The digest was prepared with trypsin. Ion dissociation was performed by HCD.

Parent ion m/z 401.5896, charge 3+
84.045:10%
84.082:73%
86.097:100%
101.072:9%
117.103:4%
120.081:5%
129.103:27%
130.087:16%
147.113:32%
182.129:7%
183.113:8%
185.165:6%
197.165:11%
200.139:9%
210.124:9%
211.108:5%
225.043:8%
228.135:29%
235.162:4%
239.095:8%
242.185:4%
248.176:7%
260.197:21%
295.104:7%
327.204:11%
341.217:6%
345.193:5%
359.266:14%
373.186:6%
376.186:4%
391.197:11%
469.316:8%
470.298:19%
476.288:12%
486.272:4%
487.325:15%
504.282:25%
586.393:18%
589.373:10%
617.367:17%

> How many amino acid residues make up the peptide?
10 residues.

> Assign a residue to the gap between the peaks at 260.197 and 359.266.
The distance between the peaks is 99.069, which fits the residue mass of valine (V), 99.068.

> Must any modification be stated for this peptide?
No, there is none to report.

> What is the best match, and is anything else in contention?
1. KFDLLVQVLK, very high, 99%

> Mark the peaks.
y1 147.11, y2 260.20, y3 359.27, y4 487.33, y5 586.39, b3 391.20, b4 504.28, b5 617.37, y1-H2O 129.10, y1-NH3 130.09, y2-H2O 242.19, y4-H2O 469.32, y4-NH3 470.30, b3-H2O 373.19, b4-H2O 486.27, a2 248.18, a4 476.29, a5 589.37, int. VQ-CO 200.14, int. VQ 228.14, int. VQV 327.20, int. LVQ 341.22, int. FDL 376.19, imm. Q-NH3 84.05, imm. K-NH3 84.08, imm. L/I 86.10, imm. Q 101.07, imm. F 120.08

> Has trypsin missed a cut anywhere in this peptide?
The chain stayed uncut after K1, which makes 1.

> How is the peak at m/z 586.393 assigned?
The ion at m/z 586.393 is y5, corresponding to the last 5 residues (VQVLK), charge 1+.

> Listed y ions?
y1, y2, y3, y4 and y5.